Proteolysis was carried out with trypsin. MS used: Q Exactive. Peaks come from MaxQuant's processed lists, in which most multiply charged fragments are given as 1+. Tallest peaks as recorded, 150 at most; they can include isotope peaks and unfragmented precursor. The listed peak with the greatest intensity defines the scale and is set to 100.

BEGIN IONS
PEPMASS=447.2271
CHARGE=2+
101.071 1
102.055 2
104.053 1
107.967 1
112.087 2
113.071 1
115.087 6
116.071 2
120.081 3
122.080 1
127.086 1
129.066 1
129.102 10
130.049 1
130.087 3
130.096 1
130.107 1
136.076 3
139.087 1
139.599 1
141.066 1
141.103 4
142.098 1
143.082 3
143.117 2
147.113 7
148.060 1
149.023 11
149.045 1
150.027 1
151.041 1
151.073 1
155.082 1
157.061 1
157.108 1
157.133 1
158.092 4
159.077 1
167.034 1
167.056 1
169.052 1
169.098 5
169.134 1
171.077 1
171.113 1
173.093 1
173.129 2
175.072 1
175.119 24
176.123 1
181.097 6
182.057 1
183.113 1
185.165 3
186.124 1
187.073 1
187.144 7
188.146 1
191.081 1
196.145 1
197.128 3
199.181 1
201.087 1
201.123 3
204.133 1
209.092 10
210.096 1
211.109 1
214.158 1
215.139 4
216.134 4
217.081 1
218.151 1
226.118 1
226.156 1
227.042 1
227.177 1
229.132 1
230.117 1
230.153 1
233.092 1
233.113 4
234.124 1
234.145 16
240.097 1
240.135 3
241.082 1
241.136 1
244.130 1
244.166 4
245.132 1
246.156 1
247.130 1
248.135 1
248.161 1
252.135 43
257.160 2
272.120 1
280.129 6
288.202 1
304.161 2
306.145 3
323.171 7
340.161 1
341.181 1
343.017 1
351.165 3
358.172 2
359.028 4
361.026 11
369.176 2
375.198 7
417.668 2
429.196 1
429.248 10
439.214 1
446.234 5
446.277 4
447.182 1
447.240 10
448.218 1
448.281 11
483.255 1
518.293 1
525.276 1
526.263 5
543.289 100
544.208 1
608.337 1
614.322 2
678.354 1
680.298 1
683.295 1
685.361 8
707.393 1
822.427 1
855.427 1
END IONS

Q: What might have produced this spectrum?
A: (pyro)-QPAAPAAER 99%

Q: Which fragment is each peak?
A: 175.119 y1, 304.161 y2, 375.198 y3, 543.289 y5, 614.322 y6, 685.361 y7, 209.092 b2, 280.129 b3, 351.165 b4, 157.108 y1-H2O, 158.092 y1-NH3, 358.172 y3-NH3, 525.276 y5-H2O, 526.263 y5-NH3, 191.081 b2-H2O, 181.097 a2, 252.135 a3, 323.171 a4, 115.087 internal AA-CO, 141.103 internal PA-CO, 143.082 internal AA, 169.098 internal PA, 173.093 internal AE-CO, 201.087 internal AE, 240.135 internal PAA, 369.176 internal PAAE, 101.071 immonium Q, 102.055 immonium E, 112.087 immonium R-NH3, 176.123 y1 isotope, 210.096 b2 isotope, 241.136 internal PAA isotope